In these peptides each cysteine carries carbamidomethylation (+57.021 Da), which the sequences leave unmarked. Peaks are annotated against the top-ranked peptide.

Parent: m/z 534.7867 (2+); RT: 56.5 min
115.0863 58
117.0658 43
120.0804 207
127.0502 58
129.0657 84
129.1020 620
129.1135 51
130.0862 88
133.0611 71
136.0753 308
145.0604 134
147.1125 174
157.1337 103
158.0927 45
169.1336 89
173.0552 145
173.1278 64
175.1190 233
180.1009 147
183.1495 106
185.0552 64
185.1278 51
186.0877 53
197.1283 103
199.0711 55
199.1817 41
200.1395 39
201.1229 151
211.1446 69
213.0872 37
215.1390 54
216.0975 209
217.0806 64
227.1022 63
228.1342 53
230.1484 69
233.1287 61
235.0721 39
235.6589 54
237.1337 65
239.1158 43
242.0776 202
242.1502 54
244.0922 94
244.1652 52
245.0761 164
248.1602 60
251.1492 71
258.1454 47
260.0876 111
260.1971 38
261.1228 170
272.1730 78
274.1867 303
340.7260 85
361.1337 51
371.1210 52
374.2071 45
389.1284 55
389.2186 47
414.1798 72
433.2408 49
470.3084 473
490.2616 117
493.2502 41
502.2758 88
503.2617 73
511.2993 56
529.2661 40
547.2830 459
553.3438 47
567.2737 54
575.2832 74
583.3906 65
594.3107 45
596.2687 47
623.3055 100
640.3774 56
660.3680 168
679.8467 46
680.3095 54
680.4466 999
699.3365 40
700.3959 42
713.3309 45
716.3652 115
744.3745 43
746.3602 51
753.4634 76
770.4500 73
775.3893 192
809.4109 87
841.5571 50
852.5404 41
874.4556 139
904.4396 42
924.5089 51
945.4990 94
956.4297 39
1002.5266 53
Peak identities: 175.12 (y1), 274.19 (y2), 470.31 (y4), 583.39 (y5), 680.45 (y6), 340.73 (y6^2+), 924.51 (y8), 145.06 (b2), 260.09 (b3), 389.13 (b4), 158.09 (y1-NH3), 127.05 (b2-H2O), 242.08 (b3-H2O), 371.12 (b4-H2O), 117.07 (a2), 361.13 (a4), 129.11 (R immonium)
Proposed peptide: GSDEPLPVVR
Assignment confidence: confident, 99%
Mods: none; Chemical formula: C46H77N13O16; Monoisotopic mass: 1067.5611 Da; Precursor error: -2.1 ppm; Explained intensity: 29%; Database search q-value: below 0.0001; Neutral mass: 1067.559 Da; Residues whose order the peaks leave open: G1-S2, P7-V8
Apparently also in the isolation window: TKPYIQVDIGGGQTK (3+), giving 147.11 (y1), 230.15 (b2), 248.16 (y2), 433.24 (y4), 490.26 (b4), 547.28 (y6), 660.37 (y7), 775.39 (y8), 874.46 (y9), 945.50 (b8), 1002.53 (y10)

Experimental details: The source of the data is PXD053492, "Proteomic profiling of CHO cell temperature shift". The specimen is from Cricetulus griseus. The peptides come from proteins digested with trypsin. Spectra were recorded on Orbitrap Eclipse using HCD fragmentation.